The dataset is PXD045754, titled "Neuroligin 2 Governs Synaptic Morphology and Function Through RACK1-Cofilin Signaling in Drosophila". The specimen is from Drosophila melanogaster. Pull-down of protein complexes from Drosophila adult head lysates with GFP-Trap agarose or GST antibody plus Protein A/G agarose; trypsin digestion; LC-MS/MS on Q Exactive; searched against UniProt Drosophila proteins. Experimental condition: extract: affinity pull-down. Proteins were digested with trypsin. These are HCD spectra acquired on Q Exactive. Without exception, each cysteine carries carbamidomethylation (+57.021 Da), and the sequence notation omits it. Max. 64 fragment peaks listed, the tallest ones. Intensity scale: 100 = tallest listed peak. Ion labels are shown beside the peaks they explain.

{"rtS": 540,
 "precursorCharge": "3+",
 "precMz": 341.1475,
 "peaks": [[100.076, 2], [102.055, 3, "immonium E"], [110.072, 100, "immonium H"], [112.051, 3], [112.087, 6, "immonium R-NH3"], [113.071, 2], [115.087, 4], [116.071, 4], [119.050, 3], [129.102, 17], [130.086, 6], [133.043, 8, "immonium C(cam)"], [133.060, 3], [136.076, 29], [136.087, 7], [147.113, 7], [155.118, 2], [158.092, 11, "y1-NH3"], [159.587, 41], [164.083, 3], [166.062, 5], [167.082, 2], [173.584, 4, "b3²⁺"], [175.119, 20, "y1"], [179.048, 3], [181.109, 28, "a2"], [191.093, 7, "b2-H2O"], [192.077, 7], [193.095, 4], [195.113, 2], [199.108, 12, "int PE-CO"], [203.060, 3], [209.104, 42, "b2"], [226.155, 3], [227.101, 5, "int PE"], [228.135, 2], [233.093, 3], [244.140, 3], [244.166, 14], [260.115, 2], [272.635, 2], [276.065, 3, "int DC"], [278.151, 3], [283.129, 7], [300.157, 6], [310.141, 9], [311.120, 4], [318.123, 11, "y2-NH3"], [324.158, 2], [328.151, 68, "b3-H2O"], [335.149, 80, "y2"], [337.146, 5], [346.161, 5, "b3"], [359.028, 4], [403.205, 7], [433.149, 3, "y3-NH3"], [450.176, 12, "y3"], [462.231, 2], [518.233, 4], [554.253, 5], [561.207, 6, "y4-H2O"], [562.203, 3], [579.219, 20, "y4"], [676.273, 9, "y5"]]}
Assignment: HAHPEDCR
Confidence: confident
Modified residues: only the fixed ones | Molecular formula: C40H60N16O14S | Monoisotopic mass: 1020.4196 Da | Error: +1.1 ppm | Share of listed intensity explained: 65% | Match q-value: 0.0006 | From protein: Gasp, isoform A (Gasp, Q9VNL0) | Location: 170-177 | Neutral mass: 1020.421 Da | Order not fixed by the main ion series: H1-A2